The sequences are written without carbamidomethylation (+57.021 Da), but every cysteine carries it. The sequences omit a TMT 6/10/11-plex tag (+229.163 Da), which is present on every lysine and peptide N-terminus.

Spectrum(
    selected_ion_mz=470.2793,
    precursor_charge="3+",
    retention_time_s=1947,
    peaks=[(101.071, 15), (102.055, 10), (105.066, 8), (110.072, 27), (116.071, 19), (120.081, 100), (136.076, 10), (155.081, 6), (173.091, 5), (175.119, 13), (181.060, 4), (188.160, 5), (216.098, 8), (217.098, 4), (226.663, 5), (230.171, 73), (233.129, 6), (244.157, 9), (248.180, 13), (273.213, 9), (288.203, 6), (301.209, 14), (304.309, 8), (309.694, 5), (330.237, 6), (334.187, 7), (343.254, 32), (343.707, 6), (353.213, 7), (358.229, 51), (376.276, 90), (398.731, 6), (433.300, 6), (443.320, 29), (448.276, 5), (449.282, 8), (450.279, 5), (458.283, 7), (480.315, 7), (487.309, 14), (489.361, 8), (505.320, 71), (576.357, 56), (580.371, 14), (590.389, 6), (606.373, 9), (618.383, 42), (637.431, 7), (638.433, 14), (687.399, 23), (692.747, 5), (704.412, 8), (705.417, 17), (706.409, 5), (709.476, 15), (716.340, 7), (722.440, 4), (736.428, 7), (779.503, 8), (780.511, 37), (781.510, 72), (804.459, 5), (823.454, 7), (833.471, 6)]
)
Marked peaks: y1 +K at 376.276; y2 +E at 505.320; y3 +A at 576.357; y4 +Q at 704.412; b1 +Q at 358.229; b3 +LF at 618.383; b4 +S at 705.417; b5 +Q at 833.471; y2-H2O at 487.309; y2-H2O++ at 244.157; y4-H2O++ at 343.707; b4-H2O at 687.399; a1 at 330.237; a2 at 443.320; a3 at 590.389; int(SQ) at 216.098; immonium Q at 101.071; immonium E at 102.055; immonium F at 120.081; cleaved tag at 230.171
Peptide call: QLFSQAEK, 0.99
PTMs: only the fixed ones
Chemical formula: C58[13C]8H107N13[15N]2O18
Calculated mass: 1407.8128 Da
Mass error: +2.3 ppm
Cleavages seen: 6 of 7
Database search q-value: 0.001
Source protein: Leucine zipper transcription factor-like protein 1 (Lztfl1, Q562C6)
Organism: Rattus norvegicus
Measured neutral mass: 1407.816 Da
Residues whose order the peaks leave open: L2-F3

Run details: Source species: Rattus norvegicus. Sample details: material: adenohypophysis; multiplexed conditions: negative control and GnRH (gonadorelin) treated. Proteins were digested with trypsin. For these measurements the instrument was Q Exactive HF and fragmentation was done by HCD.